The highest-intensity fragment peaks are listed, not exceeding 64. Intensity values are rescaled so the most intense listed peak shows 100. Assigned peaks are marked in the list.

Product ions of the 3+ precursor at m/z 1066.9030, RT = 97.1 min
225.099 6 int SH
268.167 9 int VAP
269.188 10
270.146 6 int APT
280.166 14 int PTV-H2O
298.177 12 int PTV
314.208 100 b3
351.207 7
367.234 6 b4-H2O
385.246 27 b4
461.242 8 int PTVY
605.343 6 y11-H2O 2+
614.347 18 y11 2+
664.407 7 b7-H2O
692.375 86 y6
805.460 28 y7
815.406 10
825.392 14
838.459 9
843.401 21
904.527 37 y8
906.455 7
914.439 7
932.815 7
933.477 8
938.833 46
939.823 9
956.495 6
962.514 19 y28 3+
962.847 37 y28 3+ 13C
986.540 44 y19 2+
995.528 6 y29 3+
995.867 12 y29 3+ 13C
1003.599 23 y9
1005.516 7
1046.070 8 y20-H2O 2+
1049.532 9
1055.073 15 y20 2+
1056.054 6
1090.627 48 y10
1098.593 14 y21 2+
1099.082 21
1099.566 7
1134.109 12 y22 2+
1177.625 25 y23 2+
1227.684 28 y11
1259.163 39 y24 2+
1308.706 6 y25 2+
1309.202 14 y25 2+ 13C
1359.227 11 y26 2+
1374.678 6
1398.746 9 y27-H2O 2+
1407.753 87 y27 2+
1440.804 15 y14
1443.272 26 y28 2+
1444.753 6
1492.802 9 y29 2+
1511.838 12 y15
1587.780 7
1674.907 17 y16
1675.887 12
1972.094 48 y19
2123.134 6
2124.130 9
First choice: TLVAPTVYSASHPTVYAGGVHSVVIPSLYGR (confidence 99%)
Calculated monoisotopic mass: 3197.6873 Da
Precursor error: -0.1 ppm
Intensity explained: 79%
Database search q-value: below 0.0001
Taxon: Bombyx mori
Order taken from the database: T1-L2, P13-V15, G18-V20, P26-R31

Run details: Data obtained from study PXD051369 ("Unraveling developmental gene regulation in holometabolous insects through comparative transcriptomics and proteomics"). The origin of the sample is Bombyx mori. Protein cleavage by trypsin. Recorded with HCD fragmentation (instrument: Orbitrap Exploris 480).